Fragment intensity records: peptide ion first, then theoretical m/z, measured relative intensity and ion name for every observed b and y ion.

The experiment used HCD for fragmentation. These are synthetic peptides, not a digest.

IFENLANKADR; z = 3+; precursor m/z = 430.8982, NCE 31
175.119 <450>(y1) 261.160 <110>(b2) 290.146 <70>(y2) 302.164 <40>(y5²⁺) 337.683 <80>(y6²⁺)
361.183 <220>(y3) 390.202 <20>(b3) 394.225 <170>(y7²⁺) 451.246 <390>(y8²⁺) 489.278 <140>(y4)
504.245 <50>(b4) 515.767 <599>(y9²⁺) 589.302 <999>(y10²⁺) 603.321 <380>(y5) 617.329 <20>(b5)
674.358 <719>(y6) 787.442 <200>(y7) 901.485 <260>(y8) 1030.528 <20>(y9)

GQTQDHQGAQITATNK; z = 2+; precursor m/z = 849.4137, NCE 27
186.087 <170>(b2) 261.156 <509>(y2) 287.135 <220>(b3) 362.203 <669>(y3) 433.241 <629>(y4)
530.221 <260>(b5) 534.288 <799>(y5) 584.807 <350>(y11²⁺) 647.372 <150>(y6) 667.279 <500>(b6)
706.350 <170>(y13²⁺) 756.874 <999>(y14²⁺) 775.431 <240>(y7) 795.338 <609>(b7) 852.359 <150>(b8)
903.489 <709>(y9) 923.397 <250>(b9) 1031.548 <460>(y10) 1051.455 <360>(b10) 1164.539 <739>(b11)
1168.607 <460>(y11) 1265.587 <310>(b12) 1283.634 <350>(y12) 1336.624 <480>(b13) 1437.672 <290>(b14)

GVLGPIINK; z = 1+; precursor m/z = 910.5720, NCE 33
147.113 <130>(y1) 157.097 <80>(b2) 261.156 <799>(y2) 270.181 <190>(b3) 327.203 <310>(b4)
374.240 <999>(y3) 424.255 <410>(b5) 487.324 <70>(y4) 537.340 <849>(b6) 584.377 <859>(y5)
641.398 <989>(y6) 650.424 <210>(b7) 754.482 <549>(y7) 764.466 <40>(b8) 853.551 <40>(y8)

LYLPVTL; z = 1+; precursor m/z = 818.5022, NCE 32
233.150 <460>(y2) 277.155 <609>(b2) 332.218 <50>(y3) 390.239 <80>(b3) 429.271 <999>(y4)
487.292 <50>(b4) 542.355 <170>(y5) 586.360 <20>(b5)

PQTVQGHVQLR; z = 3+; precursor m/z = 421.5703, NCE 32
175.119 <509>(y1) 226.119 <390>(b2) 288.203 <190>(y2) 326.698 <310>(y5²⁺) 327.166 <80>(b3)
355.209 <170>(y6²⁺) 374.690 <90>(b7²⁺) 416.262 <659>(y3) 419.238 <240>(y7²⁺) 426.235 <50>(b4)
468.772 <220>(y8²⁺) 515.330 <909>(y4) 519.296 <290>(y9²⁺) 554.293 <10>(b5) 583.325 <70>(y10²⁺)
611.315 <40>(b6) 652.389 <330>(y5) 709.410 <999>(y6) 748.374 <20>(b7) 837.469 <609>(y7)
936.537 <170>(y8) 1037.585 <30>(y9)

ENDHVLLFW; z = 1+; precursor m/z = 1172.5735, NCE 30
205.097 <10>(y1) 352.166 <90>(y2) 465.250 <40>(y3) 496.179 <859>(b4) 595.247 <999>(b5)
708.331 <909>(b6) 814.461 <20>(y6) 821.415 <490>(b7) 968.484 <150>(b8)

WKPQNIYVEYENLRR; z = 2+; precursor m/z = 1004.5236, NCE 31
175.119 <161>(y1) 315.182 <30>(b2) 558.347 <50>(y4) 687.390 <10>(y5) 734.881 <20>(y11²⁺)
839.417 <111>(b13²⁺) 847.436 <999>(y13²⁺) 850.453 <71>(y6) 911.484 <71>(y14²⁺) 979.496 <40>(y7)
1078.564 <20>(y8) 1158.594 <20>(b9) 1241.627 <50>(y9) 1354.711 <10>(y10) 1450.700 <10>(b11)
1677.827 <50>(b13) 1693.866 <61>(y13) 1833.928 <50>(b14)

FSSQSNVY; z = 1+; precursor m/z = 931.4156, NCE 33
182.081 <80>(y1) 235.108 <999>(b2) 281.150 <180>(y2) 322.140 <110>(b3) 450.198 <360>(b4)
537.230 <360>(b5) 610.283 <50>(y5) 651.273 <340>(b6) 750.342 <529>(b7)

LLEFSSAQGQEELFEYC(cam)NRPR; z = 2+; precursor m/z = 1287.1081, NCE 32
175.119 <315>(y1) 227.175 <421>(b2) 272.172 <946>(y2) 356.218 <447>(b3) 542.316 <184>(y4)
590.318 <158>(b5) 702.346 <210>(y5) 849.389 <473>(y13²⁺) 865.410 <631>(y6) 948.937 <184>(y15²⁺)
992.453 <263>(y16²⁺) 1035.969 <184>(y17²⁺) 1061.526 <184>(b10) 1109.503 <999>(y18²⁺) 1141.521 <158>(y8)
1174.024 <368>(y19²⁺) 1254.605 <447>(y9) 1383.647 <210>(y10)

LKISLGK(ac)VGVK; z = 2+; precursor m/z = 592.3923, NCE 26
147.113 <50>(y1) 242.186 <500>(b2) 246.181 <20>(y2) 303.203 <60>(y3) 355.270 <240>(b3)
402.271 <50>(y4) 442.302 <60>(b4) 471.803 <20>(y9²⁺) 535.850 <330>(y10²⁺) 555.386 <80>(b5)
572.377 <30>(y5) 612.408 <10>(b6) 629.398 <300>(y6) 742.482 <160>(y7) 782.513 <20>(b7)
829.514 <669>(y8) 881.582 <30>(b8) 938.603 <10>(b9) 942.598 <999>(y9) 1037.672 <50>(b10)
1070.693 <10>(y10)

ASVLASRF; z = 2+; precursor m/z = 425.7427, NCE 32
159.076 <130>(b2) 166.086 <60>(y1) 258.145 <50>(b3) 297.174 <10>(y5²⁺) 322.187 <20>(y2)
371.229 <20>(b4) 409.219 <170>(y3) 480.257 <839>(y4) 593.341 <999>(y5) 692.409 <230>(y6)
779.441 <80>(y7)

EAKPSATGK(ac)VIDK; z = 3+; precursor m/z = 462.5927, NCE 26
147.113 <190>(y1) 201.087 <10>(b2) 237.650 <60>(y4²⁺) 262.140 <390>(y2) 322.703 <110>(y5²⁺)
329.182 <70>(b3) 351.213 <160>(y6²⁺) 375.224 <440>(y3) 401.737 <320>(y7²⁺) 437.256 <10>(y8²⁺)
456.743 <30>(b9²⁺) 474.292 <739>(y4) 513.267 <20>(b5) 529.298 <50>(y10²⁺) 584.304 <160>(b6)
593.346 <90>(y11²⁺) 628.864 <30>(y12²⁺) 644.398 <280>(y5) 685.352 <20>(b7) 701.419 <999>(y6)
802.467 <240>(y7) 912.479 <20>(b9)